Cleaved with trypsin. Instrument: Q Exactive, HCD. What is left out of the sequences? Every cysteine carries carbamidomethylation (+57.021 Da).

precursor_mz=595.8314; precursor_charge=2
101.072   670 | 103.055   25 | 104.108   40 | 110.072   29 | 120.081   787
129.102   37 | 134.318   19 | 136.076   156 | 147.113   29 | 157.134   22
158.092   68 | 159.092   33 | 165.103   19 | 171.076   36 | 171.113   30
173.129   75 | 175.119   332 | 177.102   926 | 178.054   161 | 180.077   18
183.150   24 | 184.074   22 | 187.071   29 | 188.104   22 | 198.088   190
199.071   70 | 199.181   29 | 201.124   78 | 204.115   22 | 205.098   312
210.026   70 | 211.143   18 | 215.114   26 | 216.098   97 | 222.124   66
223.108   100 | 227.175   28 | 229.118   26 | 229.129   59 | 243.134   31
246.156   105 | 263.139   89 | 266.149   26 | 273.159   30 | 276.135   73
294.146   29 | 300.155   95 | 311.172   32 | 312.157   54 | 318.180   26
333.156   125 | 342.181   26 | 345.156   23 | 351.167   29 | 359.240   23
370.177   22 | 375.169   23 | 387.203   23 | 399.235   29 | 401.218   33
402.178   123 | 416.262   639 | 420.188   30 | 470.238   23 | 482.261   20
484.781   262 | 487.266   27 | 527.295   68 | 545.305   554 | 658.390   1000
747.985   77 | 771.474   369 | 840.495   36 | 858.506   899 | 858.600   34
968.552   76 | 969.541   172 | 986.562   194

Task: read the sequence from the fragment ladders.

Charge 2+ and m/z 595.8314 put the neutral mass of the precursor at 1189.648 Da.

y ladder from the C-terminus, baseline water + proton = 19.018:
y1 175.119: +156.101 = R
y2 246.156: +71.037 = A
y3 359.240: +113.084 = L/I
y4 416.262: +57.022 = G
y5 545.305: +129.043 = E
y6 658.390: +113.085 = L/I
y7 771.474: +113.084 = L/I
y8 858.506: +87.032 = S
y9 986.562: +128.056 = Q
MH+ minus the last y ion: 204.09 = a gap, perhaps F + G

b ladder from the N-terminus, baseline proton = 1.007:
b2 205.098: +204.091 = a gap, perhaps F + G
b3 333.156: +128.058 = Q
b4 420.188: +87.032 = S

Putting the steps together: [204.091]QSLLEGLAR. This is not a full sequence. Mass does not tell L from I, so L stands for either.

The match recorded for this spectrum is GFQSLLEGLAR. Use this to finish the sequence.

GF accounts for the 204.091 gap (calc. 204.090).
Whole peptide: calculated 1189.646 Da, measured 1189.648.

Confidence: very high, 99%
What each peak is: Q immonium at 101.072; F immonium at 120.081; y1-NH3 at 158.092; int. GL at 171.113; int. SL-CO at 173.129; y1 at 175.119; a2 at 177.102; int. EG at 187.071; int. QS-CO at 188.104; int. QS-H2O at 198.088; int. LL-CO at 199.181; int. SL at 201.124; b2 at 205.098; int. QS at 216.098; int. LL at 227.175; y2-NH3 at 229.129; int. LE at 243.134; y2 at 246.156; y5++ at 273.159; int. FQ at 276.135; int. LEG at 300.155; b3 at 333.156; y3 at 359.240; y4-NH3 at 399.235; b4-H2O at 402.178; y4 at 416.262; b4 at 420.188; y9-H2O++ at 484.781; y5-H2O at 527.295; y5 at 545.305; y6 at 658.390; y7 at 771.474; y8-H2O at 840.495; y8 at 858.506; y9-H2O at 968.552; y9-NH3 at 969.541; y9 at 986.562